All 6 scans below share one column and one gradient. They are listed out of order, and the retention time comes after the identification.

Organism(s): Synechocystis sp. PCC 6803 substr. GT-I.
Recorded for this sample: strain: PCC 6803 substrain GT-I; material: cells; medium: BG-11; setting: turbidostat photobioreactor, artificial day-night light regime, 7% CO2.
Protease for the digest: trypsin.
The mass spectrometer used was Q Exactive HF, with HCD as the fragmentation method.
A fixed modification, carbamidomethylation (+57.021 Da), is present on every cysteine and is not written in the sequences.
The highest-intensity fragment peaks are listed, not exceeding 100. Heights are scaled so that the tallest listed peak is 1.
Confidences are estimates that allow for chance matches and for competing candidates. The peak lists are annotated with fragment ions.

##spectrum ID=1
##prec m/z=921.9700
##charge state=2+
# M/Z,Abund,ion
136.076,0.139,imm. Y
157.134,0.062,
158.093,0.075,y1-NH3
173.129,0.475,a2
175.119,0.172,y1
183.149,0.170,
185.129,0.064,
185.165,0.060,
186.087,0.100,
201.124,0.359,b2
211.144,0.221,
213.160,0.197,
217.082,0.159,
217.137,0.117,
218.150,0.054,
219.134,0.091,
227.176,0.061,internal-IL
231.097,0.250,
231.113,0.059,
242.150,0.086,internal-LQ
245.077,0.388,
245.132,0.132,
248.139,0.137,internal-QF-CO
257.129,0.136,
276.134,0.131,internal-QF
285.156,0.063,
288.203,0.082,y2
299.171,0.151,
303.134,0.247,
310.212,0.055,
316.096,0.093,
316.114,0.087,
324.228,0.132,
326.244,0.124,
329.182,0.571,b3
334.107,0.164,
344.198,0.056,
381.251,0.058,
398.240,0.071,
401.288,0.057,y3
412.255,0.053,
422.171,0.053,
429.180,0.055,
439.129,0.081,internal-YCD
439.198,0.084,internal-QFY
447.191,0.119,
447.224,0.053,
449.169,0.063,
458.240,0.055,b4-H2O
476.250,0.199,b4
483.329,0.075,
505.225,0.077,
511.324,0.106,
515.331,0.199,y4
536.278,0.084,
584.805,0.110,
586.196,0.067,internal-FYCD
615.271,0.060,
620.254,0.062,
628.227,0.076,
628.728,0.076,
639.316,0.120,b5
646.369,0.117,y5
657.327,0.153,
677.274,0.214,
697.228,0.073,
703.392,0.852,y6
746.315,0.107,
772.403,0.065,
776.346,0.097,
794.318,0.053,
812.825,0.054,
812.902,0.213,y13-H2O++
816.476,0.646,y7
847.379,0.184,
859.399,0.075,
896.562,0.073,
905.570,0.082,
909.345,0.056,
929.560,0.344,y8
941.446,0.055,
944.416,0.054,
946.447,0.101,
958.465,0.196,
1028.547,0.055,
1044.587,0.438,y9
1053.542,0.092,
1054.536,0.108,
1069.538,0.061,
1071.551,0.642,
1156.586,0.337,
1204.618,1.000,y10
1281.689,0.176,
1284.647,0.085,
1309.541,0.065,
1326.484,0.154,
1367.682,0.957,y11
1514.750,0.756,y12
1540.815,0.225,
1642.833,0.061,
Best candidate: SLQFYCDILGMNLLR
Certainty: almost certain, 99%
tR = 68.8 min

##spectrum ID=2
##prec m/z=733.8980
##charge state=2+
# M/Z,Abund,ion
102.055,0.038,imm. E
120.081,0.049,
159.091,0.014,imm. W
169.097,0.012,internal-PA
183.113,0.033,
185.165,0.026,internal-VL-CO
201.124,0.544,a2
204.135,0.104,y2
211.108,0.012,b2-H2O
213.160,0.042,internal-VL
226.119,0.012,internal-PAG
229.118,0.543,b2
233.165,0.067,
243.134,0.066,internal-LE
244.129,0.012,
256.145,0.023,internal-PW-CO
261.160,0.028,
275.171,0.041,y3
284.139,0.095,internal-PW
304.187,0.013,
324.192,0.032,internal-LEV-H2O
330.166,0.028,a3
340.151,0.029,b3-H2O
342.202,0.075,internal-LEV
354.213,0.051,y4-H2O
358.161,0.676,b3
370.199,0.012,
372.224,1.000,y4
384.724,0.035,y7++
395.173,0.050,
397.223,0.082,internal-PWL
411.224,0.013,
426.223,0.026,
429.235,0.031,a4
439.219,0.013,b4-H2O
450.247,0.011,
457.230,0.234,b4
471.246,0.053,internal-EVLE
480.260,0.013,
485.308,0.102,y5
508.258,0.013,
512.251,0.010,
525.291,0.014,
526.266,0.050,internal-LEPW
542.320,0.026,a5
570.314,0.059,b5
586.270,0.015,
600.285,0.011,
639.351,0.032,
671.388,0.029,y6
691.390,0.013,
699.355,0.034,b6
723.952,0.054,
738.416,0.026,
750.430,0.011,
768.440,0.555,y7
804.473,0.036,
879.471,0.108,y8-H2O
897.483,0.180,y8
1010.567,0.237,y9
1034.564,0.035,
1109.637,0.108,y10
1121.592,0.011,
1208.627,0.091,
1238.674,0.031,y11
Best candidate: DLEVLEPWLPAGK
Certainty: almost certain, 99%
Likely co-fragmented peptide: FLSSTELQIAFGR, 2+, precursor 734.89. Ions: b2 261.160, y4 450.247, y6 691.390, y7 804.473, y9 1034.564, y10 1121.592, y11 1208.627
tR = 63.8 min

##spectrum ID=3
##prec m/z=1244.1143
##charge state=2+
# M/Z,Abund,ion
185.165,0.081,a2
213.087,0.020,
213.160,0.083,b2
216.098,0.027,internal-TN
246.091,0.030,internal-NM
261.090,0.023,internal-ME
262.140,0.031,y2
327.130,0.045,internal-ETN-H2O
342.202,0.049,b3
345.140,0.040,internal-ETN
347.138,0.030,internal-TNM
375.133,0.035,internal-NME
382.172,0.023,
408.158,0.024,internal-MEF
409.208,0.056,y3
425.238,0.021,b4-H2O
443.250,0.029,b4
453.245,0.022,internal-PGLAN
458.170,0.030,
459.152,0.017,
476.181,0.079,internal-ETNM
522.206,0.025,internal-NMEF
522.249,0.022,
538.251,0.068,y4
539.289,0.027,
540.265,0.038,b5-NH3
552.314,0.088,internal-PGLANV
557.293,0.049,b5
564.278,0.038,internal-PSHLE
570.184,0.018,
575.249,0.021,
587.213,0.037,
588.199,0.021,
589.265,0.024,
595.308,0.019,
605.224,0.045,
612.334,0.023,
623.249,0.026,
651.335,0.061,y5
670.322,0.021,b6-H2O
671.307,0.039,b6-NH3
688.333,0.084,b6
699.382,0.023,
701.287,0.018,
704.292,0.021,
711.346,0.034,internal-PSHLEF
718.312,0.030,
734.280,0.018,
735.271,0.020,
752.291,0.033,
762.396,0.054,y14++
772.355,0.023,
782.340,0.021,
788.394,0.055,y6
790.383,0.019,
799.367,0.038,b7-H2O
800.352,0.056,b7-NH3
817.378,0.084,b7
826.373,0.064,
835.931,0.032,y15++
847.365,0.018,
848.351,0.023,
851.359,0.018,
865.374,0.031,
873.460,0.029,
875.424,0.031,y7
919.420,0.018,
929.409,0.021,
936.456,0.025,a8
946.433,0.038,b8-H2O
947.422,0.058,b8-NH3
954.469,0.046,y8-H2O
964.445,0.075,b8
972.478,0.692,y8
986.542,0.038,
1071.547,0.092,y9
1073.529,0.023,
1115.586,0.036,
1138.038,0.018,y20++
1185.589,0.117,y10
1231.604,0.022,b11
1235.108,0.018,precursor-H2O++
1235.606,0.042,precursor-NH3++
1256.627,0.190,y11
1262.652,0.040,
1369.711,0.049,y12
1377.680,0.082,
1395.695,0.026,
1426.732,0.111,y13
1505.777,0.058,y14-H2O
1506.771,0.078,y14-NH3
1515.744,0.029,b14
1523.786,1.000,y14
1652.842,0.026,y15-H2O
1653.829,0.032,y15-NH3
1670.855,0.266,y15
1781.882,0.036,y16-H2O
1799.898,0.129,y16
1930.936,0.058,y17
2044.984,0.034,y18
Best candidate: LVETNMEFPGLANVPSHLEFDK
Certainty: almost certain, 99%
tR = 54.7 min

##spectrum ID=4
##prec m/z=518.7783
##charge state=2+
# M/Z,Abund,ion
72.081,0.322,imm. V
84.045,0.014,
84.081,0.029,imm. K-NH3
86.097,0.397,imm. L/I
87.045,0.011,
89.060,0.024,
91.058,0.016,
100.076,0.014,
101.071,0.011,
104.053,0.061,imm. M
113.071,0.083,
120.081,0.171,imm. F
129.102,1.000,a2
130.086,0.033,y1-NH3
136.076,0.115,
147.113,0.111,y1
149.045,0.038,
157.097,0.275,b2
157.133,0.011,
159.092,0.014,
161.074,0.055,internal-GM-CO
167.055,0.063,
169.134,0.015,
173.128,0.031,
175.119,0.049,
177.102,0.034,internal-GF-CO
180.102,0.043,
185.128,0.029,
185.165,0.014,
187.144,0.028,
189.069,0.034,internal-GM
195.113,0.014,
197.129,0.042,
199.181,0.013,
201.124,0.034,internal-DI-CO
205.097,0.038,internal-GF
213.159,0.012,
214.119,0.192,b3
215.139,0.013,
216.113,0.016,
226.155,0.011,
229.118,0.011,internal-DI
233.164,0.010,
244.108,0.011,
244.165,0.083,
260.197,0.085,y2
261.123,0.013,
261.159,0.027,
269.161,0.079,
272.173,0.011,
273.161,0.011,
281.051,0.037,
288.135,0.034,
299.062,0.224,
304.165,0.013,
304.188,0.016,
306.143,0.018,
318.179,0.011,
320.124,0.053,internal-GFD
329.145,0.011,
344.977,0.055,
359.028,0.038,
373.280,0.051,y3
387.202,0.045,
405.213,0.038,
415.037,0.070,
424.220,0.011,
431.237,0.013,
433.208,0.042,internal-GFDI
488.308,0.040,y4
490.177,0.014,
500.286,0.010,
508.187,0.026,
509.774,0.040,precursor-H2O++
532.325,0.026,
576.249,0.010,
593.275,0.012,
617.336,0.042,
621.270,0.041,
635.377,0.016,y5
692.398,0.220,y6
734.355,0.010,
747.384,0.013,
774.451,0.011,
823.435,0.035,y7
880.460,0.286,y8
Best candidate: GVGMGFDILK
Certainty: almost certain, 99%
tR = 51.1 min

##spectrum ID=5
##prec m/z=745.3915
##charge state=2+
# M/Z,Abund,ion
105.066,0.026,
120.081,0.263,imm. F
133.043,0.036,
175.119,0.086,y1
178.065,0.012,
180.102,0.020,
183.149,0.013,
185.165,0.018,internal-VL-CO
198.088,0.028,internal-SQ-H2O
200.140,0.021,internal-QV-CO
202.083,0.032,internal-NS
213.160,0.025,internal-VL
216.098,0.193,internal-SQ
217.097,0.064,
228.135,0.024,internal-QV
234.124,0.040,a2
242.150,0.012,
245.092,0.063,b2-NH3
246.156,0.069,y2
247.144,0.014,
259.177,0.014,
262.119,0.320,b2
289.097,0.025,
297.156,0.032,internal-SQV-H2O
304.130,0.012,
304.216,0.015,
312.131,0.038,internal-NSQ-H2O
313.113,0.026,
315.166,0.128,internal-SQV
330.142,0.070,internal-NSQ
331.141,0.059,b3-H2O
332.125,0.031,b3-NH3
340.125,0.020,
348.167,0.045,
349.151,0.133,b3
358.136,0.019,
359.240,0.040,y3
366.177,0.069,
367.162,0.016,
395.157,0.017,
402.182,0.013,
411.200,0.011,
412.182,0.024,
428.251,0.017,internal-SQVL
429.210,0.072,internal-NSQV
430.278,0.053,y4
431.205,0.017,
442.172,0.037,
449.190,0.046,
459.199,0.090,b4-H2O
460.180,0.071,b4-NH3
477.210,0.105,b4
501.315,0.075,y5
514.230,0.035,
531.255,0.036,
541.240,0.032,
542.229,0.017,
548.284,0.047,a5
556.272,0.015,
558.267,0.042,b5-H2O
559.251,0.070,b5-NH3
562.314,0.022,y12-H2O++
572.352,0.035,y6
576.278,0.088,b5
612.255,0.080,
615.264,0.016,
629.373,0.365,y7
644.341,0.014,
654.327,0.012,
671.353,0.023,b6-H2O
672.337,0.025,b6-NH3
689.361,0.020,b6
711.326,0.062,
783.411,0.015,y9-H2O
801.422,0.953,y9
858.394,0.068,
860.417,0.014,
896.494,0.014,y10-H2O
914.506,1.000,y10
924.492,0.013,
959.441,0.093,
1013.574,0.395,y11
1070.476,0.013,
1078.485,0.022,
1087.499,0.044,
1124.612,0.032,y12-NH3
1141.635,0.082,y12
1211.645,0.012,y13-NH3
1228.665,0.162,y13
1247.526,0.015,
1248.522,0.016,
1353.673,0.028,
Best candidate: FNSQVLGDGAAAIAR
Certainty: almost certain, 99%
tR = 41.1 min

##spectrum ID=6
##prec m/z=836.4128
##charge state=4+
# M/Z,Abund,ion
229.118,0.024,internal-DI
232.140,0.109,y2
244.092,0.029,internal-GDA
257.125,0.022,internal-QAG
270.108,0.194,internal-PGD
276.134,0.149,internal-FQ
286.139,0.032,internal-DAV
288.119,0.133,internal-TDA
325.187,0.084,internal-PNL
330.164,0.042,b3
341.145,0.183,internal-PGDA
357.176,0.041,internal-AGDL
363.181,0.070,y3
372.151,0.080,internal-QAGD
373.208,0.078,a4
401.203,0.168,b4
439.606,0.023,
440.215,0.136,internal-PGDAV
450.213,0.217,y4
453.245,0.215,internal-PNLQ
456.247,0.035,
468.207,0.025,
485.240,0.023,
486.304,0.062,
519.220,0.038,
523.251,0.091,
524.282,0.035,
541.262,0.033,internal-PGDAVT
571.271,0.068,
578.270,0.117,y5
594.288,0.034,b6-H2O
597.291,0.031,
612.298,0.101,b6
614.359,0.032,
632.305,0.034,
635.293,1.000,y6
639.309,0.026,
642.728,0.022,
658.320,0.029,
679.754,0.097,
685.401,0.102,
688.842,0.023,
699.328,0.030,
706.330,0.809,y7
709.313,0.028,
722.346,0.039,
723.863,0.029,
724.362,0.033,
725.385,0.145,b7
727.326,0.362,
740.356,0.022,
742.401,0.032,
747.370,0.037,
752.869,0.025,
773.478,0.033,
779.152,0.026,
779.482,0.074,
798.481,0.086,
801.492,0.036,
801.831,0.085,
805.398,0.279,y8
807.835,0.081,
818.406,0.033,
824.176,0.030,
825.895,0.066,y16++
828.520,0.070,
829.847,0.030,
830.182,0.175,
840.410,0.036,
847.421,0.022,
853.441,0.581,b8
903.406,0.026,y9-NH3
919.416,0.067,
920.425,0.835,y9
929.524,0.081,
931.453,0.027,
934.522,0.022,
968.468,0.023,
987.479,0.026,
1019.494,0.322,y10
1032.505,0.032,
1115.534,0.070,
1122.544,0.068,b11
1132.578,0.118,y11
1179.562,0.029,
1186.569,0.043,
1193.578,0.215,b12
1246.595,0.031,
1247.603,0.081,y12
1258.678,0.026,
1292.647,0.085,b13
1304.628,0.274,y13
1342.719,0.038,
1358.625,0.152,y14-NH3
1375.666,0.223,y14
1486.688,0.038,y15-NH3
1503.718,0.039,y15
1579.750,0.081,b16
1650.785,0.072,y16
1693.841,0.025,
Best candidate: LTDAPNLQPGDAVTADIFQAGDLVDVAGQSMGR
Certainty: almost certain, 99%
tR = 68.2 min